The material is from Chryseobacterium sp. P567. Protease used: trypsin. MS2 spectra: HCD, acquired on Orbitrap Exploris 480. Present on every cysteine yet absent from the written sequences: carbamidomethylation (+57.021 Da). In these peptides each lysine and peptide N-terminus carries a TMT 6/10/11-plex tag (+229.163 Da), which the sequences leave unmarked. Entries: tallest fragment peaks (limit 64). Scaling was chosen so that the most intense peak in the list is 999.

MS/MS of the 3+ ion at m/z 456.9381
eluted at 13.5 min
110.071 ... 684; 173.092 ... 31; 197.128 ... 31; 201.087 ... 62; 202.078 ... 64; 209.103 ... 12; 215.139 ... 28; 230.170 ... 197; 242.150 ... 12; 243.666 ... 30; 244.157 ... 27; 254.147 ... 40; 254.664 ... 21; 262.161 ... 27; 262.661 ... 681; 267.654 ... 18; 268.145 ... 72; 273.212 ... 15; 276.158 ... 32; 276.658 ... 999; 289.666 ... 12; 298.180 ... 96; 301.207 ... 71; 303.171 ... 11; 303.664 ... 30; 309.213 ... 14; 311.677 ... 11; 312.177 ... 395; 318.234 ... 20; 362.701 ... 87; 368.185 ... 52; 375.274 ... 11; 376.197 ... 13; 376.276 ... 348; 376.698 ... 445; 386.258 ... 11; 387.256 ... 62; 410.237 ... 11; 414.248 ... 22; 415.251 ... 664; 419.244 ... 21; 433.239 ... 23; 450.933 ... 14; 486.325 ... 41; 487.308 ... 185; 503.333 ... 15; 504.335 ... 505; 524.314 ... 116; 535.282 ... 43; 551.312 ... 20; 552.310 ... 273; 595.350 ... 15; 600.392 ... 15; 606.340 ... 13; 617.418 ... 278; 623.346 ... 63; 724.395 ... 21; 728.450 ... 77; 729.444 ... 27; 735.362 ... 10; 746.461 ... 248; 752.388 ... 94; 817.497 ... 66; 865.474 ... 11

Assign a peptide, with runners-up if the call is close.
  ANHAEIQK | near certain

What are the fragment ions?
Imm-H = 110.071; internal-AE-CO = 173.092; internal-AE = 201.087; internal-HA = 209.103; tag ion = 230.170; internal-IQ = 242.150; y2-NH3++ = 244.157; b3-H2O++ = 267.654; b3-NH3++ = 268.145; a1+ = 273.212; b3++ = 276.658; b1+ = 301.207; b4-H2O++ = 303.171; b4-NH3++ = 303.664; y3++ = 309.213; b4++ = 312.177; b5-NH3++ = 368.185; y1+ = 376.276; b5++ = 376.698; a2+ = 387.256; b2+ = 415.251; b6++ = 433.239; precursor-H2O+++ = 450.933; y2-H2O+ = 486.325; y2-NH3+ = 487.308; y2+ = 504.335; a3+ = 524.314; b3-NH3+ = 535.282; b3+ = 552.310; a4+ = 595.350; y3-NH3+ = 600.392; y3+ = 617.418; b4+ = 623.346; a5+ = 724.395; y4-H2O+ = 728.450; b5-NH3+ = 735.362; y4+ = 746.461; b5+ = 752.388; y5+ = 817.497; b6+ = 865.474

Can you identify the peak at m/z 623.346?
The peak at m/z 623.346 is b4+: the first 4 residues (ANHA), charge 1+.

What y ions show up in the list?
y1, y2, y3, y4 and y5.

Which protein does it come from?
YicC family protein (EG352_11420, A0A1Z3W4G9, Chryseobacterium indologenes), residues 258 to 265; number of other genes with the same peptide: 2.

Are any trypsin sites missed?
There are none.